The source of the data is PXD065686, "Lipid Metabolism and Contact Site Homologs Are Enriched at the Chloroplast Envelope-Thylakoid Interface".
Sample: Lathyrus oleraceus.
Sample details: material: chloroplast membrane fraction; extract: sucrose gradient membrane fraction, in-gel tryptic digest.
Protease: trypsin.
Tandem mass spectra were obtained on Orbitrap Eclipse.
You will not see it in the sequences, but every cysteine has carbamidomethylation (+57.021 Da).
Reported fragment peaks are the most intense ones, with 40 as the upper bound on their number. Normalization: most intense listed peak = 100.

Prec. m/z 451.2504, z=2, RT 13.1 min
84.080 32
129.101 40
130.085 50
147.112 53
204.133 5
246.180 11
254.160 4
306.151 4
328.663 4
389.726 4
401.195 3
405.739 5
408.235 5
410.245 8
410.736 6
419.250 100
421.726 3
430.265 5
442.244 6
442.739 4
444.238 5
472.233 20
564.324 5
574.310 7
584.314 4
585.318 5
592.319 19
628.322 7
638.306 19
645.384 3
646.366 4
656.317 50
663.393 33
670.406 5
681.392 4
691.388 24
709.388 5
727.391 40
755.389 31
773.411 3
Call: RPM[+15.9949]APSVK - 99%
Calculated monoisotopic mass: 900.4851 Da | Mass error: +1.2 ppm | Share of listed intensity explained: 83% | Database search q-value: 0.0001 | Protein match: Light-harvesting complex-like protein ohp2 (KIW84_065149, A0A9D5A721) | Organism: Pisum sativum | Observed mass: 900.486 Da | Residues the ladder does not order: R1-P2, P5-S6
Fragment matches: immonium K-NH3 = 84.080, y1-H2O = 129.101, y1-NH3 = 130.085, y1 = 147.112, y2 = 246.180, b2 = 254.160, b6 2+ = 328.663, b3 = 401.195, b4-CH4SO = 408.235, precursor-CH4SO 2+ = 419.250, y4 = 430.265, precursor-H2O 2+ = 442.244, precursor-NH3 2+ = 442.739, a4 = 444.238, b4 = 472.233, b6-CH4SO = 592.319, a6 = 628.322, b6-H2O = 638.306, b6 = 656.317, y7-CH4SO = 681.392, b7-CH4SO = 691.388, a7 = 727.391, b7 = 755.389